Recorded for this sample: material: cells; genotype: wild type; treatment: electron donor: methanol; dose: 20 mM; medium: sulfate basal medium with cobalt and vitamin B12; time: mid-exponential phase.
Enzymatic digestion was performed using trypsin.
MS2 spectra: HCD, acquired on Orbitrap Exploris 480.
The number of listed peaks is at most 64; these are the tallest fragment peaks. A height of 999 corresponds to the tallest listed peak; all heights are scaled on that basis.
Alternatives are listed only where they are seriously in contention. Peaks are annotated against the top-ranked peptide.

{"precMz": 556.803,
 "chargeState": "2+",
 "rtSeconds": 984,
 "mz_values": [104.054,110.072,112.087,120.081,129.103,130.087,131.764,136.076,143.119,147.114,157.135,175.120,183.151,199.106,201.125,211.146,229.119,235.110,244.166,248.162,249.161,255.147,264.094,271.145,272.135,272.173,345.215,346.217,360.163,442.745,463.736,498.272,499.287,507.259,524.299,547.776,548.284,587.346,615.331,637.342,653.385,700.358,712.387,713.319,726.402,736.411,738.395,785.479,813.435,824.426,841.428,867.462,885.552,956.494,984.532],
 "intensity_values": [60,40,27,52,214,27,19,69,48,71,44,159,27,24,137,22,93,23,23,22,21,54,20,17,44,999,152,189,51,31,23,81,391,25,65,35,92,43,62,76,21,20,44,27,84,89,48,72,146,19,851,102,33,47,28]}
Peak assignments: [(175.120, "y1 +R"), (272.173, "y2 +P"), (498.272, "y4 +PE"), (442.745, "y7 2+ +MVR"), (499.287, "y8 2+ +L"), (229.119, "b2 +DL"), (360.163, "b3 +M"), (615.331, "b5 +VR"), (712.387, "b6 +P"), (841.428, "b7 +E"), (255.147, "y2-NH3"), (637.342, "y5-NH3"), (736.411, "y6-NH3"), (867.462, "y7-NH3"), (201.125, "a2"), (813.435, "a7"), (548.284, "precursor-NH3 2+"), (104.054, "immonium M"), (112.087, "immonium R-NH3")]
Rank 1: DLMVRPEPR, 99%
Molecular formula: C47H81N15O14S; Monoisotopic mass: 1111.5808 Da; Share of listed intensity explained: 67%; Backbone bonds with an ion: 7 of 8; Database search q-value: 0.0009; Protein: Histidine phosphatase family protein (C3Y92_00860, A0A4P6HGI7); Residues: 71-79; Observed mass: 1111.591 Da; Stretches of unproven order: V4-R5